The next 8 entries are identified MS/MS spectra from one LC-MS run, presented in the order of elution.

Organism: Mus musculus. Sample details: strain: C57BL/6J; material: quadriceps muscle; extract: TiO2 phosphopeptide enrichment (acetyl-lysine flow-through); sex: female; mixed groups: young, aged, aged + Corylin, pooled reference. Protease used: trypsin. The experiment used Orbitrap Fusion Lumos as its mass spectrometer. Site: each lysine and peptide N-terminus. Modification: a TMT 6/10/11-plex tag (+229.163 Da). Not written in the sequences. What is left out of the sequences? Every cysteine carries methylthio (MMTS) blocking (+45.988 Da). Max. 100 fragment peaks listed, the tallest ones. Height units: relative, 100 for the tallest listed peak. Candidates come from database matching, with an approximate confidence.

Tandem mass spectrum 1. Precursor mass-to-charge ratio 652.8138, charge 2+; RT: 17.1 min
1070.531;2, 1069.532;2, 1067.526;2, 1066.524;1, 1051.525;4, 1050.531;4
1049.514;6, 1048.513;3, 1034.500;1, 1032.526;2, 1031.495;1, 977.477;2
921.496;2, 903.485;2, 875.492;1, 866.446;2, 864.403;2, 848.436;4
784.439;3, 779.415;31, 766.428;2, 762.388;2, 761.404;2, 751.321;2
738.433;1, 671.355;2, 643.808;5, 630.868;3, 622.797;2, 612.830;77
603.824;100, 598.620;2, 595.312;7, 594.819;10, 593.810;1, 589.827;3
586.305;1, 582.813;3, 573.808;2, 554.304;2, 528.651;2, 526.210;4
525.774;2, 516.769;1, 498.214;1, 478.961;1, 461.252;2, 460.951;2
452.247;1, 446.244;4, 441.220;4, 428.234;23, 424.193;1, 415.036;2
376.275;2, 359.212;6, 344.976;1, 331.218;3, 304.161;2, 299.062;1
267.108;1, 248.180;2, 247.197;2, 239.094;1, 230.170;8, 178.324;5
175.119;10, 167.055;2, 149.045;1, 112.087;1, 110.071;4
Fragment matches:
175.119 → y1
304.161 → y2
441.220 → y3
554.304 → y4
779.415 → y6
359.212 → b1
526.210 → b2
751.321 → b4
864.403 → b5
424.193 → y3-NH3
761.404 → y6-H2O
762.388 → y6-NH3
848.436 → y7-H3PO4
428.234 → b2-H3PO4
766.428 → b5-H3PO4
903.485 → b6-H3PO4
452.247 → b6-H3PO4^2
1032.526 → b7-H3PO4
516.769 → b7-H3PO4^2
331.218 → a1
498.214 → a2
603.824 → parent-H3PO4^2
643.808 → parent-H2O^2
267.108 → int(HE)
110.071 → imm(H)
112.087 → imm(R-NH3)
230.170 → cleaved tag
Plausible peptides:
- ES[Phospho]PQLHER	99%

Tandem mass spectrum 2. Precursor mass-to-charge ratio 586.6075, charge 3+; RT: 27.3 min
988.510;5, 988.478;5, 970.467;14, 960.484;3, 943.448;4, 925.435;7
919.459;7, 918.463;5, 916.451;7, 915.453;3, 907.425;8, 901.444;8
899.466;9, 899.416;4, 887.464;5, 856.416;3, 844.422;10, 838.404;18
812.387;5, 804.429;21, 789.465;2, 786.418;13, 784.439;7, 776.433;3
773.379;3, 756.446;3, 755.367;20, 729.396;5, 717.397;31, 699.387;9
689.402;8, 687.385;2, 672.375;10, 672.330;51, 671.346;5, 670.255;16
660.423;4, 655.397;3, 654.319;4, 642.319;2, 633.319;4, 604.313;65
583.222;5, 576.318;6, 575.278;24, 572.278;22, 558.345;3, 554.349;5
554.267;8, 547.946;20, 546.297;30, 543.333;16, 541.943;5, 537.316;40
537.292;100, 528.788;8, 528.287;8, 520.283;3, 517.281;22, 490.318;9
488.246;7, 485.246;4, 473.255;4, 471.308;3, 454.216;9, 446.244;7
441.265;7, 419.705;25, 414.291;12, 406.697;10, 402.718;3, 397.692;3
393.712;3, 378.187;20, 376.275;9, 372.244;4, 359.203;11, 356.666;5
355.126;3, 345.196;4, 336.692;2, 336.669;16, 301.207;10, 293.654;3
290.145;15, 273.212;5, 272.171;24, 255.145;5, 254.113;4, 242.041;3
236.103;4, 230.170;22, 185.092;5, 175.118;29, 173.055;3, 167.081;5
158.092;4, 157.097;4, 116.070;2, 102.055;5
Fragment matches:
175.118 → y1
272.171 → y2
359.203 → y3
488.246 → y4
575.278 → y5
672.330 → y6
336.669 → y6^2
345.196 → b1
446.244 → b2
517.281 → b3
604.313 → b4
717.397 → b5
804.429 → b6
158.092 → y1-NH3
255.145 → y2-NH3
654.319 → y6-H2O
755.367 → y7-H3PO4
378.187 → y7-H3PO4^2
856.416 → y8-H3PO4
943.448 → y9-H3PO4
699.387 → b5-H2O
786.418 → b6-H2O
887.464 → b7-H2O
988.510 → b8-H3PO4
576.318 → a4
689.402 → a5
776.433 → a6
102.055 → imm(E)
230.170 → cleaved tag
Plausible peptides:
- DTASLSTT[Phospho]PSESPR	95%

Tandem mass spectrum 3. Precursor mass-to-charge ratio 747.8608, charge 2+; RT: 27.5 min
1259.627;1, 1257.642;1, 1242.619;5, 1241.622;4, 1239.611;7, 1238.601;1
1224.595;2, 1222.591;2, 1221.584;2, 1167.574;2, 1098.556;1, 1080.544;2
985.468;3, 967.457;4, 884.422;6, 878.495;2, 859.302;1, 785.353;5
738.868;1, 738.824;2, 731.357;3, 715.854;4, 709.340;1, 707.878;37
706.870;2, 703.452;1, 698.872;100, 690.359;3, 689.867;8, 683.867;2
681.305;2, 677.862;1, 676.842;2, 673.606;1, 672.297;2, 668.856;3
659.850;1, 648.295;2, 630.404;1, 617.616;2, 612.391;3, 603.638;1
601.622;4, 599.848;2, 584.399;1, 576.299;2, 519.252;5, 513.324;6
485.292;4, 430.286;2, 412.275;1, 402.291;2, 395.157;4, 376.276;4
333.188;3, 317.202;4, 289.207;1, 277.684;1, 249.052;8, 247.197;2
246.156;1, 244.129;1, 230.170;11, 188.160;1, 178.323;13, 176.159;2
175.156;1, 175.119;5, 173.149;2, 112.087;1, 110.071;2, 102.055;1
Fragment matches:
175.119 → y1
246.156 → y2
333.188 → y3
519.252 → y5
648.295 → y6
785.353 → y7
884.422 → y8
317.202 → b1
430.286 → b2
967.457 → y9-H3PO4
1080.544 → y10-H3PO4
412.275 → b2-H2O
513.324 → b3-H3PO4
612.391 → b4-H3PO4
878.495 → b6-H3PO4
576.299 → b9-H3PO4^2
289.207 → a1
402.291 → a2
698.872 → parent-H3PO4^2
102.055 → imm(E)
110.071 → imm(H)
112.087 → imm(R-NH3)
230.170 → cleaved tag
Plausible peptides:
- SIT[Phospho]VHEGESAR	85%
- S[Phospho]ITVHEGESAR	10%
Same sequence; the site is what is uncertain.

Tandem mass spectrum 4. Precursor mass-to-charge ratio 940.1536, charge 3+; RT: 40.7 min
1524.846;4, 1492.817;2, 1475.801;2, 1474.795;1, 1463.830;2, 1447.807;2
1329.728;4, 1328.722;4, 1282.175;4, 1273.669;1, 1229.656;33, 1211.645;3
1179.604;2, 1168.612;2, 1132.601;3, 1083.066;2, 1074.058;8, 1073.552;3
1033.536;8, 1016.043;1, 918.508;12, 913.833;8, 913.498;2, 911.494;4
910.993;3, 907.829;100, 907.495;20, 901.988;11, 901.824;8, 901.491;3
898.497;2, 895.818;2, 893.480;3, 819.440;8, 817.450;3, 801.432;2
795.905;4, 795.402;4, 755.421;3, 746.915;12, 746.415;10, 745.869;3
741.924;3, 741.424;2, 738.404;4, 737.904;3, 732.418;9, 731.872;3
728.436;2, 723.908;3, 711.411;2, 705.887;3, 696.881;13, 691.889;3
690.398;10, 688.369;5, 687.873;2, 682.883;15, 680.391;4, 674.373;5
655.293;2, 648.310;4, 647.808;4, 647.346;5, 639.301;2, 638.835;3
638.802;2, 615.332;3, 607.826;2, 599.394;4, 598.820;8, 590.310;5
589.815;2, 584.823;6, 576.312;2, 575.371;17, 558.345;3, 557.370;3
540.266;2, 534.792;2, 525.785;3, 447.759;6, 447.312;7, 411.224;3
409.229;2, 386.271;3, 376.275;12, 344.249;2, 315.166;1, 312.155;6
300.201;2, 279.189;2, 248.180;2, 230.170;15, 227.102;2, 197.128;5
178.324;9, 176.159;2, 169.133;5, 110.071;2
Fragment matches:
376.275 → y1
447.312 → y2
575.371 → y3
690.398 → y4
819.440 → y5
918.508 → y6
1033.536 → y7
1132.601 → y8
1229.656 → y9
615.332 → y9^2
1328.722 → y10
1524.846 → y12
386.271 → b1
599.394 → b3
300.201 → b3^2
728.436 → b4
540.266 → b7^2
647.808 → b9^2
745.869 → b11^2
795.402 → b12^2
558.345 → y3-NH3
801.432 → y5-H2O
901.491 → y6-NH3
1211.645 → y9-H2O
705.887 → y11-NH3^2
711.411 → b4-NH3
447.759 → b6-H3PO4^2
534.792 → b8-H3PO4^2
598.820 → b9-H3PO4^2
638.802 → b9-H2O^2
639.301 → b9-NH3^2
647.346 → b10-H3PO4^2
696.881 → b11-H3PO4^2
746.415 → b12-H3PO4^2
901.988 → b15-H3PO4^2
1016.043 → b17-H3PO4^2
1073.552 → b18-H3PO4^2
907.495 → parent-H3PO4^3
169.133 → int(PV-CO)
197.128 → int(PV)
227.102 → int(EP)
312.155 → int(PVD)
411.224 → int(VPVD)
655.293 → int(PVDVED)
230.170 → cleaved tag
648.310 → b9^2 iso1
746.915 → b12-H3PO4^2 iso1
795.905 → b12^2 iso1
1329.728 → y10 iso1
Plausible peptides:
- RGREPS[Phospho]SSQPVVPVDVEDQAK	95%

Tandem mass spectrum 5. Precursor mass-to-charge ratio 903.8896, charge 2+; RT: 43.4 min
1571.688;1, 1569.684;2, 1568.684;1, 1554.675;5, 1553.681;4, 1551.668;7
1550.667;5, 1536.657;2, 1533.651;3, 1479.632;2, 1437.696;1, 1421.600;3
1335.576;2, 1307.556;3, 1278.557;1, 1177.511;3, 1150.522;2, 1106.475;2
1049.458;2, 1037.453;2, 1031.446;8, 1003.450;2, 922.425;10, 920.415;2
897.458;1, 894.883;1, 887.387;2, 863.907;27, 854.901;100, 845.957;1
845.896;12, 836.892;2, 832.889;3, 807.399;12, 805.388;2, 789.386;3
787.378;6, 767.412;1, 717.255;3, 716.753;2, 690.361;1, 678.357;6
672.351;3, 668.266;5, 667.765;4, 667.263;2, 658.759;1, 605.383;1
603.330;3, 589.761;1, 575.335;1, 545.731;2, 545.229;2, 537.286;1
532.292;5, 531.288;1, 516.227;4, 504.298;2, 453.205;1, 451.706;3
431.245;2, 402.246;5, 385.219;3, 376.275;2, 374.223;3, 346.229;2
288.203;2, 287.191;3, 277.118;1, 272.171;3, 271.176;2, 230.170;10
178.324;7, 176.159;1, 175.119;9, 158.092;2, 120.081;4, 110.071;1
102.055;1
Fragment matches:
175.119 → y1
288.203 → y2
402.246 → y3
531.288 → y4
678.357 → y5
807.399 → y6
922.425 → y7
1037.453 → y8
287.191 → b1
374.223 → b2
431.245 → b3
532.292 → b4
603.330 → b5
158.092 → y1-NH3
271.176 → y2-NH3
385.219 → y3-NH3
789.386 → y6-H2O
453.205 → y7-NH3^2
1106.475 → y9-H3PO4
1177.511 → y10-H3PO4
1278.557 → y11-H3PO4
1335.576 → y12-H3PO4
672.351 → b6-H3PO4
787.378 → b7-H3PO4
1031.446 → b9-H3PO4
1307.556 → b11-H3PO4
1421.600 → b12-H3PO4
346.229 → a2
504.298 → a4
575.335 → a5
854.901 → parent-H3PO4^2
894.883 → parent-H2O^2
277.118 → int(EF)
102.055 → imm(E)
120.081 → imm(F)
230.170 → cleaved tag
Plausible peptides:
- GSGTAS[Phospho]DDEFENLR	99%

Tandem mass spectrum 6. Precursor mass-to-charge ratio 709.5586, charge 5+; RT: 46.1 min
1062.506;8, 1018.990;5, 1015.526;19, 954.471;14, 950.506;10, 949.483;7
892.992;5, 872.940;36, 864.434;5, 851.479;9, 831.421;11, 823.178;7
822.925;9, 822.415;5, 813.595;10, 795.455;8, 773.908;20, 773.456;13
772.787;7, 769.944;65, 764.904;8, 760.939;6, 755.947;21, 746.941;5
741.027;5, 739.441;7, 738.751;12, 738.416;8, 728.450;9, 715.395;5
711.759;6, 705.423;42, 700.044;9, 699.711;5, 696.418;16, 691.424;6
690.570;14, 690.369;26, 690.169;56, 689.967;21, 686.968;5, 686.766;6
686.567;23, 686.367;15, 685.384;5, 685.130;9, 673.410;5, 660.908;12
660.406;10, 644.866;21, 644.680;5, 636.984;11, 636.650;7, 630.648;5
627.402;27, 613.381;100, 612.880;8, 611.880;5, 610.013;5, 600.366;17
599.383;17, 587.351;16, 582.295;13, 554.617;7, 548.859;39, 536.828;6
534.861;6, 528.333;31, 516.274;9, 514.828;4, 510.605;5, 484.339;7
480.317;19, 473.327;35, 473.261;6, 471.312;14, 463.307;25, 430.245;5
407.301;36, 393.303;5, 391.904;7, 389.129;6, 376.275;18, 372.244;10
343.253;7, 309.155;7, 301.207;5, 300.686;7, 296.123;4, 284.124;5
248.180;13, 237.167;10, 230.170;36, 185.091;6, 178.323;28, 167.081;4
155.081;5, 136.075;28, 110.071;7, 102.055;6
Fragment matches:
376.275 → y1
463.307 → y2
600.366 → y3
300.686 → y3^2
715.395 → y4
536.828 → y5^2
587.351 → y6^2
391.904 → y6^3
644.866 → y7^2
430.245 → y7^3
473.261 → y8^3
773.908 → y9^2
516.274 → y9^3
831.421 → y10^2
554.617 → y10^3
343.253 → b1
813.595 → b3
407.301 → b3^2
484.339 → b5^2
548.859 → b6^2
613.381 → b7^2
705.423 → b9^2
769.944 → b10^2
851.479 → b11^2
764.904 → y9-H2O^2
822.415 → y10-H2O^2
872.940 → y11-H3PO4^2
954.471 → y12-H3PO4^2
1018.990 → y13-H3PO4^2
1062.506 → y14-H3PO4^2
696.418 → b9-H2O^2
760.939 → b10-H2O^2
892.992 → b12-H3PO4^2
950.506 → b13-H3PO4^2
689.967 → parent-H3PO4^5
155.081 → int(PG)
167.081 → int(PS-H2O)
185.091 → int(PS)
284.124 → int(PGE)
102.055 → imm(E)
110.071 → imm(H)
136.075 → imm(Y)
230.170 → cleaved tag
690.169 → parent-H3PO4^5 iso1
690.369 → parent-H3PO4^5 iso2
690.570 → parent-H3PO4^5 iso3
Plausible peptides:
- LLKPGEEPSEYT[Phospho]DEEDTKDHSK	85%

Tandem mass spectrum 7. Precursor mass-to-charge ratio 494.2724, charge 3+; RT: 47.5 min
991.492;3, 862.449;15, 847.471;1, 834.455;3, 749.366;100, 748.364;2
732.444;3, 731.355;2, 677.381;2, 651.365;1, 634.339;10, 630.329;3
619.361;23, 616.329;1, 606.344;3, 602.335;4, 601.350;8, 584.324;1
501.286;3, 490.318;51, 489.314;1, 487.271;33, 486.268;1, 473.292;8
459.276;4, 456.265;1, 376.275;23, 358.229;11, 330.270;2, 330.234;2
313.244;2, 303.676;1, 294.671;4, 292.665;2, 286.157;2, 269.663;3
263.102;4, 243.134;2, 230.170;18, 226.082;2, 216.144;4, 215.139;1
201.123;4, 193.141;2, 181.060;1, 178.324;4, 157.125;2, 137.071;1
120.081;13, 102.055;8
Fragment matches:
376.275 → y1
490.318 → y2
619.361 → y3
732.444 → y4
847.471 → y5
358.229 → b1
487.271 → b2
634.339 → b3
749.366 → b4
862.449 → b5
991.492 → b6
473.292 → y2-NH3
601.350 → y3-H2O
602.335 → y3-NH3
616.329 → b3-H2O
731.355 → b4-H2O
330.234 → a1
459.276 → a2
606.344 → a3
834.455 → a5
215.139 → int(LE-CO)
243.134 → int(LE)
263.102 → int(FD)
102.055 → imm(E)
120.081 → imm(F)
230.170 → cleaved tag
Plausible peptides:
- QEFDLENK	99%

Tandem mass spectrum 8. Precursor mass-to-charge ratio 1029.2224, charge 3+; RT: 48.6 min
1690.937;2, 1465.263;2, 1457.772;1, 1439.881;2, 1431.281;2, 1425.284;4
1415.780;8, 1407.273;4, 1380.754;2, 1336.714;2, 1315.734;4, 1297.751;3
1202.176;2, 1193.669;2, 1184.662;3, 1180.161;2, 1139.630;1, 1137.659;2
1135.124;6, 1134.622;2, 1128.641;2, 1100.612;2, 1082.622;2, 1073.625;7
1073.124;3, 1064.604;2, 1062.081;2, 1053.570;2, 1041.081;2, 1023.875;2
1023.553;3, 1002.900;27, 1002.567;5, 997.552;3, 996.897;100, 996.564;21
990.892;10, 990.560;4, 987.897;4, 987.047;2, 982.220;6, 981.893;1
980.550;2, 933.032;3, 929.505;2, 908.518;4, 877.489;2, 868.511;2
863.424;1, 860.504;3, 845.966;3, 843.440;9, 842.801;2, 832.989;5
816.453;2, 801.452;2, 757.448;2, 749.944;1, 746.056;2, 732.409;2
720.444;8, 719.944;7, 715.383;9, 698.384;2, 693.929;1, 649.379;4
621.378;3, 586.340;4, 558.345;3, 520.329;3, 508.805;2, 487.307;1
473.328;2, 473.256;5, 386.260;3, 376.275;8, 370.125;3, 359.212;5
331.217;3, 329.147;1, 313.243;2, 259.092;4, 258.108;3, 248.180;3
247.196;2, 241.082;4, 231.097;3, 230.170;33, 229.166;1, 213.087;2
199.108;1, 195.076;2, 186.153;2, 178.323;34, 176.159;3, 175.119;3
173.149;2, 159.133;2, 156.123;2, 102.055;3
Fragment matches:
376.275 → y1
520.329 → y3
621.378 → y4
720.444 → y5
359.212 → b1
473.256 → b2
586.340 → b3
715.383 → b4
843.440 → b5
1297.751 → b7
649.379 → b7^2
860.504 → y7-H3PO4
508.805 → y8-H3PO4^2
1690.937 → y14-H3PO4
845.966 → y14-H3PO4^2
1073.124 → y16-H3PO4^2
1134.622 → b16-H3PO4^2
331.217 → a1
558.345 → a3
996.564 → parent-H3PO4^3
1023.553 → parent-NH3^3
102.055 → imm(E)
230.170 → cleaved tag
1073.625 → y16-H3PO4^2 iso1
Plausible peptides:
- ENLEQPKPFVTTERAS[Phospho]VTGSK	95%